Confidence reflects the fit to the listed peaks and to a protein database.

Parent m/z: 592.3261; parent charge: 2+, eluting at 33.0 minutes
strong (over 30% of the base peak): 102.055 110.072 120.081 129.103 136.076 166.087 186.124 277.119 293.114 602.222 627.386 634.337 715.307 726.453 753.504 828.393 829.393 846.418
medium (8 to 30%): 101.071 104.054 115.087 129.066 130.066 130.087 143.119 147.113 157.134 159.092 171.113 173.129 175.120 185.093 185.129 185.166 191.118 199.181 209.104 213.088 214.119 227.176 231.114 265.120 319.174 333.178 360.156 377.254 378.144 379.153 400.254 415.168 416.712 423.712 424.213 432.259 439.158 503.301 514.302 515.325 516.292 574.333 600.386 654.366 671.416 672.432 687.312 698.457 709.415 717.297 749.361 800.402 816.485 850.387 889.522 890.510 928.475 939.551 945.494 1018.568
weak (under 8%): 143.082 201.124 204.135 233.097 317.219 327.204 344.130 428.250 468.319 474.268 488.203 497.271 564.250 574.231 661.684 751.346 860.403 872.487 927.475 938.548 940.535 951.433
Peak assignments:
* 136.076 = imm Y
* 120.081 = imm F
* 166.087 = y(1)
* 726.453 = b(7)
* 277.119 = y(2)-H2O
* 627.386 = b(6)
* 102.055 = imm E
* 889.522 = b(8)
* 1018.568 = b(9)
* 514.302 = b(5)
* 698.457 = a(7)
* 400.254 = b(4)
* 872.487 = b(8)-NH3
* 327.204 = int(VNL)
* 428.250 = int(TVNL)
* 497.271 = b(5)-NH3
Candidate peptides:
* KATVNLVYEF: 0.99
Mods: none | Bond coverage: 6 of 9 | Protein match: Porin (DVU_0273, Q72FE1) | Protein positions: 496-505 | Neutral mass: 1182.638 Da | Order not fixed by the main ion series: K1-V4

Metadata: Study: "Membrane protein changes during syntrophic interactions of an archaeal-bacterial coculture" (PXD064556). Organisms in this study: Nitratidesulfovibrio vulgaris str. Hildenborough and Methanococcus maripaludis S2. Conditions of this sample: material: whole cells; medium: CCMA medium, anaerobic, 37 °C; time: stationary phase. Digestion protease: trypsin. Setup: Orbitrap Exploris 480, HCD.